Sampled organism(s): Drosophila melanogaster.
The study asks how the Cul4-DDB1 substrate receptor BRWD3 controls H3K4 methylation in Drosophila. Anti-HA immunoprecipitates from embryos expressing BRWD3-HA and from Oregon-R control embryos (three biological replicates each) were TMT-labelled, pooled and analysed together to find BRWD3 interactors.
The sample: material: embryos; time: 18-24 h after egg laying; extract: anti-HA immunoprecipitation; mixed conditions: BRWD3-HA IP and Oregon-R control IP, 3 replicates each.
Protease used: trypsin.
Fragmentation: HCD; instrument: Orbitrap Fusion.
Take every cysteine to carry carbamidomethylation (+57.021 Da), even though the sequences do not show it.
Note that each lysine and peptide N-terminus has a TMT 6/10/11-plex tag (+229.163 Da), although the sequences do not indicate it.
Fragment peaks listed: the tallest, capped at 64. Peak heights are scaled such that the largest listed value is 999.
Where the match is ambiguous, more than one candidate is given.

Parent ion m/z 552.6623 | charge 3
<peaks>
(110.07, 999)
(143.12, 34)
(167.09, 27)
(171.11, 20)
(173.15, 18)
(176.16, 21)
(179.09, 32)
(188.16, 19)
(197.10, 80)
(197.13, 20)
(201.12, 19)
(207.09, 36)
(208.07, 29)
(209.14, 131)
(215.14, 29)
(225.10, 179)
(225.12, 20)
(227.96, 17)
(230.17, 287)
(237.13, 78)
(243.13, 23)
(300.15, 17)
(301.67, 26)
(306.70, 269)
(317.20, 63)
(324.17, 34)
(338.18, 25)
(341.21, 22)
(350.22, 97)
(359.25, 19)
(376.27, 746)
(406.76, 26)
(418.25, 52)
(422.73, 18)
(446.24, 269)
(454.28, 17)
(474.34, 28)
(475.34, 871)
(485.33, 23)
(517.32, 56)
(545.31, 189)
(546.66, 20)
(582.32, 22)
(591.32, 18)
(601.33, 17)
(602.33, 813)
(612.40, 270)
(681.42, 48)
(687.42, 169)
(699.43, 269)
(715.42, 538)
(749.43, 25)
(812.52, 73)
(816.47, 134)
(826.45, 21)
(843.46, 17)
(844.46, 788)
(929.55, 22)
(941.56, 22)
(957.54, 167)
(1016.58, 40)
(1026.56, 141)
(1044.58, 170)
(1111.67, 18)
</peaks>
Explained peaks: y1 +K at 376.27, y2 +V at 475.34, y3 +H at 612.40, y3²⁺ at 306.70, y4 +S at 699.43, y4²⁺ at 350.22, y5 +L at 812.52, y5²⁺ at 406.76, y6 +E at 941.56, y8 +GL at 1111.67, b1 +S at 317.20, b2 +E at 446.24, b3 +V at 545.31, b4 +G at 602.33, b5 +L at 715.42, b6 +E at 844.46, b7 +L at 957.54, b8 +S at 1044.58, b9²⁺ +H at 591.32, y1-NH3 at 359.25, y4-H2O at 681.42, y4-H2O²⁺ at 341.21, b6-H2O at 826.45, b8-H2O at 1026.56, b9-H2O²⁺ at 582.32, a2 at 418.25, a3 at 517.32, a5 at 687.42, a6 at 816.47, a7 at 929.55, a8 at 1016.58, p-H2O³⁺ at 546.66, GL-CO internal at 143.12, GL internal at 171.11, SH-CO internal at 197.10, LS internal at 201.12, SH-H2O internal at 207.09, HV-CO internal at 209.14, LE-CO internal at 215.14, SH internal at 225.10, LE-H2O internal at 225.12, HV internal at 237.13, LE internal at 243.13, GLE internal at 300.15, SHV internal at 324.17, LSH internal at 338.18, imm. H at 110.07, cleaved tag at 230.17
Possible sequences:
#1 SEVGLELSHVK (confidence 99%)
Mods: only the fixed ones; Formula: C68[13C]8H128N16[15N]2O22; Calculated monoisotopic mass: 1654.9660 Da; Cleavages seen: 10 of 10; Protein's organism: Drosophila melanogaster; Measured neutral mass: 1654.965 Da; Order not shown by the fragments: none